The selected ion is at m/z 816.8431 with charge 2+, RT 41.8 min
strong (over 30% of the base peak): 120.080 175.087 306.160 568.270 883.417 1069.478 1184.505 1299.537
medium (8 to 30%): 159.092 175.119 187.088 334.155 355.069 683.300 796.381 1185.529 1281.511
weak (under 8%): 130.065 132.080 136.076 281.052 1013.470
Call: FWDDGESIDTYER (0.99)
Modifications: none | Calculated monoisotopic mass: 1631.6740 Da | Explained intensity: 78% | Cleavages seen: 8 of 12 | Protein: Sucrase-isomaltase, intestinal (SI, P14410) | Organism: Homo sapiens | Measured neutral mass: 1631.672 Da | Peptide ends: one end was not made by the enzyme
Peak labels: 120.08: imm(F) | 136.08: imm(Y) | 159.09: imm(W) | 175.12: y1 | 306.16: a2 | 334.16: b2 | 568.27: y4 | 683.30: y5 | 796.38: y6 | 883.42: y7 | 1069.48: y9 | 1184.51: y10 | 1281.51: y11-H2O | 1299.54: y11

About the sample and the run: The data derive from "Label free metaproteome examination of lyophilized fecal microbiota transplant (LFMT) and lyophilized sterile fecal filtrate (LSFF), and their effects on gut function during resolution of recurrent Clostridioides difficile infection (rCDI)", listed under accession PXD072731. Organism: Homo sapiens. Metaproteomics of stool from recurrent Clostridioides difficile infection patients treated with lyophilized fecal microbiota transplant (LFMT) or lyophilized sterile fecal filtrate (LSFF), at baseline and 24 weeks after treatment. The investigational products themselves were also compared, split into soluble and insoluble fractions. The runs here appear to be the investigational product fractions. Digestion of the proteins employed trypsin. Acquisition details: instrument Orbitrap Exploris 480, fragmentation HCD.